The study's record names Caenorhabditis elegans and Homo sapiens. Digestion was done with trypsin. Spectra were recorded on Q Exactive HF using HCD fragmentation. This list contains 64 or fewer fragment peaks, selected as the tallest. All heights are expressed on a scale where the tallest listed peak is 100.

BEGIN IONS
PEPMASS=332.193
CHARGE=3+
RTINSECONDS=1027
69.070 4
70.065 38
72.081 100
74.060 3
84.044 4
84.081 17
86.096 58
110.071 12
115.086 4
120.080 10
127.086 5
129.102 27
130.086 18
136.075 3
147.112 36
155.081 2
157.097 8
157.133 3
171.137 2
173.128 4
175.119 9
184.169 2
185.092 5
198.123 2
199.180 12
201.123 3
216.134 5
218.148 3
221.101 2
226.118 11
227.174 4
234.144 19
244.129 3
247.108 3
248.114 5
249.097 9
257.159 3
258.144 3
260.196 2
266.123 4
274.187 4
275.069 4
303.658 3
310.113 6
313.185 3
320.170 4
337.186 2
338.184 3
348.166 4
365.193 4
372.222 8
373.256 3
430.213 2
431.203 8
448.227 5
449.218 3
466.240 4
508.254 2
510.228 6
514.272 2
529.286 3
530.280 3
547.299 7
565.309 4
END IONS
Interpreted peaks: 147.112 = y1; 74.060 = y1 2+; 234.144 = y2; 266.123 = b2; 365.193 = b3; 466.240 = b4; 565.309 = b5; 129.102 = y1-H2O; 130.086 = y1-NH3; 216.134 = y2-H2O; 313.185 = y3-H2O; 157.097 = y3-H2O 2+; 248.114 = b2-H2O; 249.097 = b2-NH3; 348.166 = b3-NH3; 448.227 = b4-H2O; 449.218 = b4-NH3; 547.299 = b5-H2O; 173.128 = int(VT-CO); 185.092 = int(PS); 201.123 = int(VT); 320.170 = int(HVT-H2O); 338.184 = int(HVT); 70.065 = imm(P); 72.081 = imm(V); 84.044 = imm(Q-NH3); 84.081 = imm(K-NH3); 110.071 = imm(H)
Peptide: QHVTVVPSK
Confidence in the match: 0.99
Alternatives: none
PTMs: none
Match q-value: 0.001
From protein: ATP-dependent DNA helicase DDX31 (DDX31, Q9H8H2)
Precursor neutral mass: 993.557 Da